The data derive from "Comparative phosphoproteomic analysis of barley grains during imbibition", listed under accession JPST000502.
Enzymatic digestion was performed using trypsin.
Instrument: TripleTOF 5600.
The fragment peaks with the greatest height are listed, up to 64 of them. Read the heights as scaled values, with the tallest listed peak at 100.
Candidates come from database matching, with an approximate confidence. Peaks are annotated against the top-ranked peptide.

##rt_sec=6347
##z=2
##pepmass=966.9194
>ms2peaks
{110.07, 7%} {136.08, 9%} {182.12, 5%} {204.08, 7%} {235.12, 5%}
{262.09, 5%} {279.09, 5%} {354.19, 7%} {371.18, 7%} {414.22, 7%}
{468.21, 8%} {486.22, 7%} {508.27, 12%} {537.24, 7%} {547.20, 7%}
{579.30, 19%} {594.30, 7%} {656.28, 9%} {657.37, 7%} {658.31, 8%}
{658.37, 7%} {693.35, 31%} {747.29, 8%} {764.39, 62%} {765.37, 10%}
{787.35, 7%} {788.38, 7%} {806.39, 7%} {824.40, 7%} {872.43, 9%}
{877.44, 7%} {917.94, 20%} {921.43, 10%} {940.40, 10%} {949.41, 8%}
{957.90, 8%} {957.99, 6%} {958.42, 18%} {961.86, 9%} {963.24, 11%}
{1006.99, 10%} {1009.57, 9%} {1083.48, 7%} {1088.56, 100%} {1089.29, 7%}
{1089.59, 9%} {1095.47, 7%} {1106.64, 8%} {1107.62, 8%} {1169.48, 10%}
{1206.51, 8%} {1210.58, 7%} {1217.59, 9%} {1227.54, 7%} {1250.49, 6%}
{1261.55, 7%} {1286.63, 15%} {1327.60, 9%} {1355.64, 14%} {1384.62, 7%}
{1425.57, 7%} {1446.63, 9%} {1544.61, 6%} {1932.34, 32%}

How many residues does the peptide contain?
Residues: 16.

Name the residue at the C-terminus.
Arginine, written R.

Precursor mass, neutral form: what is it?
Taking the proton mass 1.00728 off the m/z and then multiplying by 2 gives 1931.824 Da.

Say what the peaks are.
- y3 +FWR, 508.27
- y4 +A, 579.30
- y5 +N, 693.35
- y6 +A, 764.39
- y9 +PNI, 1088.56
- y10 +E, 1217.59
- y11 +S[Phospho], 1384.62
- b13, 1425.57
- y11-98, 1286.63
- b7-98, 747.29
- b13-98, 1327.60
- precursor-98^2, 917.94
- precursor-17^2, 958.42

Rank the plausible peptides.
LSTSC[Carbamidomethyl]S[Phospho]EPNIANAFWR (prob. 0.95)

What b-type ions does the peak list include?
b13.

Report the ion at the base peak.
What appears at m/z 1088.56 is y9, namely the last 9 residues (PNIANAFWR), charge 1+.

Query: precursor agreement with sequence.
Calculated m/z: 966.9191; error: +0.3 ppm.